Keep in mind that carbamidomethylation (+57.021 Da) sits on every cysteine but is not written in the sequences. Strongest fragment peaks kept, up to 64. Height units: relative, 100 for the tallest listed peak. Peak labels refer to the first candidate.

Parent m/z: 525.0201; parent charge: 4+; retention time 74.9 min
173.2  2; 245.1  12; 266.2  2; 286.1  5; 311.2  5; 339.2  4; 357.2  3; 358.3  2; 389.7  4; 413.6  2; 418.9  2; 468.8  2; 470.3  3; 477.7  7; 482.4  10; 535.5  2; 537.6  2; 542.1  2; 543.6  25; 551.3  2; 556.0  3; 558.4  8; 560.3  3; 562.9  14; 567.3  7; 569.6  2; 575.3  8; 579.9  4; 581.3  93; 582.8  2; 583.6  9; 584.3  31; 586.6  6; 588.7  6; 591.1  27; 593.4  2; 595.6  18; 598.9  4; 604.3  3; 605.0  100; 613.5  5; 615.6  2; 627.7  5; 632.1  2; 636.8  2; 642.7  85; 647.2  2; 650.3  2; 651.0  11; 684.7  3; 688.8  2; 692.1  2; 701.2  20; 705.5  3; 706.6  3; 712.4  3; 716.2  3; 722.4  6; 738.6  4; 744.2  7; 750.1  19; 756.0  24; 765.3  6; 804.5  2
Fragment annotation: 535.5 = y9++ | 584.3 = y10++ +P | 543.6 = y14+++ | 581.3 = y15+++ +I | 605.0 = y16+++ +A | 642.7 = y17+++ +L | 286.1 = b3 +GDL | 357.2 = b4 +A | 470.3 = b5 +I | 651.0 = b18+++ | 756.0 = y13-H2O++ | 339.2 = b4-H2O | 551.3 = b6-H2O | 701.2 = b13++ or y12++
Plausible peptides: {"GDLAIVKFSPN[Deamidated]EQNKHIGE": "80%", "GDLAIVKFSPNEQN[Deamidated]KHIGE": "10%"}
Same sequence; the site is what is uncertain.
Source protein: Glutamyl endopeptidase (sspA, P0C1U8)
Location: 160-178

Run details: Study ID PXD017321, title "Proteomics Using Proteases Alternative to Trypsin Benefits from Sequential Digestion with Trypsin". The sample was sourced from Schizosaccharomyces pombe OY26. Spectra were acquired by CID fragmentation; the instrument was LTQ Orbitrap Elite. Fragments were measured at unit resolution, so match them within 0.5 m/z.